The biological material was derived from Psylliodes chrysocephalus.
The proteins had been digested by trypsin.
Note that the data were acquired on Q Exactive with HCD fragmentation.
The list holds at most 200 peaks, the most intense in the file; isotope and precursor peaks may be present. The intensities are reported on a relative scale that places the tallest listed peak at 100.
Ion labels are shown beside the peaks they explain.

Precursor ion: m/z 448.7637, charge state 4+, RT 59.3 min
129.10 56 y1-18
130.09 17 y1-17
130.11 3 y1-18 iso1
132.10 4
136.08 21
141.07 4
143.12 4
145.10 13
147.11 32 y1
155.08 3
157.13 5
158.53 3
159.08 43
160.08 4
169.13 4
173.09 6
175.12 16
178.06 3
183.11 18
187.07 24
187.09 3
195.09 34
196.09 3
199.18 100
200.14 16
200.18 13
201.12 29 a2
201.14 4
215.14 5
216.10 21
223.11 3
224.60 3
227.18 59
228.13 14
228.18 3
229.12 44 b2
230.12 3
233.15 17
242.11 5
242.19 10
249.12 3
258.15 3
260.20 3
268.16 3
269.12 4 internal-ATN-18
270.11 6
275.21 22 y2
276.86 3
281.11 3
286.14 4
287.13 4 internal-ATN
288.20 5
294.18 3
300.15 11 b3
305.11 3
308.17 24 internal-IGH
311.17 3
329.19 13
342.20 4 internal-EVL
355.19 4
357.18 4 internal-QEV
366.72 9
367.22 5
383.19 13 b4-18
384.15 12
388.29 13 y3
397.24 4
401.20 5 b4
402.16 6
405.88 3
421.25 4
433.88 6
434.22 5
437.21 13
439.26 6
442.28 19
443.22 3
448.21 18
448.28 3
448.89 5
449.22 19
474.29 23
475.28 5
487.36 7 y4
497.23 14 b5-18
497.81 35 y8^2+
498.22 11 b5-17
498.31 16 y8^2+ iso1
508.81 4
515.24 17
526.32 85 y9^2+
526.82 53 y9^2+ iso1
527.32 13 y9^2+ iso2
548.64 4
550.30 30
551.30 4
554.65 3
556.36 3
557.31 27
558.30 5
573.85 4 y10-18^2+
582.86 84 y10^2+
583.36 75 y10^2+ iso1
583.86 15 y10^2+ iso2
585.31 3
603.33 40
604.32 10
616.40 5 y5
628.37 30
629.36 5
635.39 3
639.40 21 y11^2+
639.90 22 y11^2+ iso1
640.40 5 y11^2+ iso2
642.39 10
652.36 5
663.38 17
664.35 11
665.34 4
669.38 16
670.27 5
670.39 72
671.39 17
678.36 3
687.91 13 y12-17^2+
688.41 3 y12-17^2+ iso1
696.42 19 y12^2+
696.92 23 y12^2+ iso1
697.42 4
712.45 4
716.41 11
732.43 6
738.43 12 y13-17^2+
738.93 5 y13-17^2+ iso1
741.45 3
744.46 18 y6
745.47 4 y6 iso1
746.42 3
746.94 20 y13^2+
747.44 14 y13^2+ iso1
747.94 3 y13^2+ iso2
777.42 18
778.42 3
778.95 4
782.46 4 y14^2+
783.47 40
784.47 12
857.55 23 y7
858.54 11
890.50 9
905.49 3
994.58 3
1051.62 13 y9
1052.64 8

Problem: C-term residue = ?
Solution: K (lysine).

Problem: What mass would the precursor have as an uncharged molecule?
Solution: Evaluating 4 × (m/z − 1.00728) gives 1791.026 Da.

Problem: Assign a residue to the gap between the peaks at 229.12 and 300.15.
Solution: Observed 71.03, residue mass 71.04, matched to alanine (A).

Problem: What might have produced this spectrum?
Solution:
1. IDATNIIGHIQEVLKK (0.99)

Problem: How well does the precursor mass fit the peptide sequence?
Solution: +0.1 ppm, based on a calculated m/z of 448.7636.